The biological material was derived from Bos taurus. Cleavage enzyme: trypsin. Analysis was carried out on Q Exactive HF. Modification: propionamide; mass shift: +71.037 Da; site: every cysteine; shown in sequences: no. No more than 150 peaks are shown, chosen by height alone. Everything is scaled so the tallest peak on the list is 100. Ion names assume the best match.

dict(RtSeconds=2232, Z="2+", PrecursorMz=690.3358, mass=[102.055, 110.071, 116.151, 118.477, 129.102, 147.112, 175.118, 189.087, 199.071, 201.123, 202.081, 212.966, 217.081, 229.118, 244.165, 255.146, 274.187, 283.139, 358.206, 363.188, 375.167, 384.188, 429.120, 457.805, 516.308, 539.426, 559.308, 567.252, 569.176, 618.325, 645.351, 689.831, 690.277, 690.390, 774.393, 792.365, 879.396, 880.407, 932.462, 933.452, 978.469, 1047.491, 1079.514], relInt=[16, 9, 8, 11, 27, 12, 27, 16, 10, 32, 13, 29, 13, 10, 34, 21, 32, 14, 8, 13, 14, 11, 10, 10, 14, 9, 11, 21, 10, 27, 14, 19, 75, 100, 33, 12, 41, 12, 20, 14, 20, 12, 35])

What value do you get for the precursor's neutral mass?
Computed: 1378.657 Da. Method: (m/z − 1.00728) × 2.

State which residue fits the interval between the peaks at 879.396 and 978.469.
The spacing comes out at 99.073. That corresponds to valine (V), residue mass 99.068.

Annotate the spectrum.
129.10,y(1)-H2O
147.11,y(1)
202.08,b(3)
244.17,y(2)
283.14,b(4)-H2O
358.21,y(3)
375.17,int. PYN
384.19,b(5)-H2O
618.33,y(5)
792.37,y(6)
879.40,y(7)
880.41,y(7) iso1
978.47,y(8)
1079.51,y(9)

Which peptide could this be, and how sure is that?
GGSVTVSCPYNPK, firm
Likely also present: ESDDGTEELEVR/2 at m/z 689.80, with y(1) 175.12, b(2) 217.08, y(2) 274.19, y(4) 516.31, y(5) 645.35, y(6) 774.39, y(8) 932.46, y(9) 1047.49